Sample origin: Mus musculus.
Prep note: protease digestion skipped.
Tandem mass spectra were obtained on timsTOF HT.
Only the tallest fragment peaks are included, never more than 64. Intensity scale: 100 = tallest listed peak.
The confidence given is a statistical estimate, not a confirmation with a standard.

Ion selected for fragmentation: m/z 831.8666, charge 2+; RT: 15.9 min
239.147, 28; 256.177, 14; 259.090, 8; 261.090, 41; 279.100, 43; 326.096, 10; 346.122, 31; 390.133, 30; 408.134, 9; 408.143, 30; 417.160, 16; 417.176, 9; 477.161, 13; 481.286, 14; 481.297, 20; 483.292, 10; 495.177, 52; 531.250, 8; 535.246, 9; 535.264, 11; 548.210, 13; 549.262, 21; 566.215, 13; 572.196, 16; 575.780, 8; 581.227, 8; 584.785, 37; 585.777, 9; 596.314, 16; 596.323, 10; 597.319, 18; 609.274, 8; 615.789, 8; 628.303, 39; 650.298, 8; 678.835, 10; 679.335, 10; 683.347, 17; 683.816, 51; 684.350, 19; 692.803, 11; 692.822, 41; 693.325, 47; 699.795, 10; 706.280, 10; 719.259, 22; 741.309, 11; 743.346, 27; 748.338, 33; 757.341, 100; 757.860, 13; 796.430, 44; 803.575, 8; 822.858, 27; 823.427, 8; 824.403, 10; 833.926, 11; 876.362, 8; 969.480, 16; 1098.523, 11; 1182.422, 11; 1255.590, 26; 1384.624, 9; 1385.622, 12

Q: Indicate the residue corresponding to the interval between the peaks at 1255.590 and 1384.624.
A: The residue mass of glutamate (E) is 129.043, which matches the gap of 129.034.

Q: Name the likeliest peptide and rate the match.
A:
#1 VRPQDSIGDEASEEM - confident, 99%

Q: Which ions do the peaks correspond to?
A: 239.147 (b2-NH3), 256.177 (b2), 259.090 (internal EE), 261.090 (y2-H2O), 279.100 (y2), 346.122 (internal SEE), 390.133 (y3-H2O), 408.143 (y3), 417.160 (internal EASE), 477.161 (y4-H2O), 481.286 (b4), 495.177 (y4), 548.210 (y5-H2O), 549.262 (b10 2+), 566.215 (y5), 575.780 (b11-H2O 2+), 584.785 (b11 2+), 596.314 (b5), 628.303 (b12 2+), 683.347 (b6), 683.816 (b13-H2O 2+), 692.822 (b13 2+), 693.325 (b13 2+ iso1), 748.338 (b14-H2O 2+), 757.341 (b14 2+), 796.430 (b7), 822.858 (p-H2O 2+), 1255.590 (b12), 1384.624 (b13), 1385.622 (b13 iso1)

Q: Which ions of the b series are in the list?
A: b2, b4, b5, b6, b7, b10, b11, b12, b13 and b14.